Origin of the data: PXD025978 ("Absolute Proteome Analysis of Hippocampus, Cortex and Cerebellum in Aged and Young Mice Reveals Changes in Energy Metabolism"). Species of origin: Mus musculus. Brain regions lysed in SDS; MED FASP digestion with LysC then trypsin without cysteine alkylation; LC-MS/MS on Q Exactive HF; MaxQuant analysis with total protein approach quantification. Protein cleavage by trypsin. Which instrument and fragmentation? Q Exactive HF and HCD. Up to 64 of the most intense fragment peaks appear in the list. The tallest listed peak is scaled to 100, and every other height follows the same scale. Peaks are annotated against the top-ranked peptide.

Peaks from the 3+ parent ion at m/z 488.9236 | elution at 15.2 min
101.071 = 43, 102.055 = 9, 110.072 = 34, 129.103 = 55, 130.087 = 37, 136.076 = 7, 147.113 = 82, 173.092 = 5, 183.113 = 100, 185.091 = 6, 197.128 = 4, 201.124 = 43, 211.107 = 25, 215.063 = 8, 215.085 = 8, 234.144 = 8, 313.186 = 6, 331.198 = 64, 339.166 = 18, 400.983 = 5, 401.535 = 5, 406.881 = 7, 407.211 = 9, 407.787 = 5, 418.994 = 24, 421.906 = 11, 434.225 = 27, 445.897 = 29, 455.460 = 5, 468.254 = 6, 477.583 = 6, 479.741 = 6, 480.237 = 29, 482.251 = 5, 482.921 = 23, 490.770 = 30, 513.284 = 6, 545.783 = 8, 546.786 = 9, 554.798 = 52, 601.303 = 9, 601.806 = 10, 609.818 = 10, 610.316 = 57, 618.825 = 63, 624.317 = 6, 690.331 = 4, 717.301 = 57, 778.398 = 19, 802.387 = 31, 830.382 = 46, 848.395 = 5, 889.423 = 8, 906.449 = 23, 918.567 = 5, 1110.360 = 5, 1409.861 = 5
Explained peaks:
m/z 147.113: y1+
m/z 331.198: y3+
m/z 618.825: y10++
m/z 610.316: y10-NH3++
m/z 129.103: y1-H2O+
m/z 554.798: y9++
m/z 201.124: a2+
m/z 101.071: immonium Q
m/z 130.087: y1-NH3+
m/z 110.072: immonium H
m/z 490.770: y8++
m/z 434.225: y7++
m/z 211.107: b2-H2O+
m/z 482.921: p-H2O+++
m/z 339.166: b3-H2O+
m/z 609.818: y10-H2O++
m/z 102.055: a1+
m/z 545.783: y9-H2O++
m/z 234.144: y2+
m/z 468.254: y4+
m/z 313.186: y3-H2O+
m/z 185.091: internal-PS
m/z 482.251: y8-NH3++
Best hit: EVQQIRDQHPSK (near certain)
PTMs: none | Elemental formula: C61H101N21O21 | Monoisotopic mass: 1463.7481 Da | Mass error: +0.6 ppm | Matched intensity: 58% | Cleavages seen: 8 of 11 | From protein: Microtubule-associated protein 1 light chain 3 alpha (Map1lc3a, Q91VR7) | Observed mass: 1463.749 Da | Order not shown by the fragments: E1-V2, R6-Q8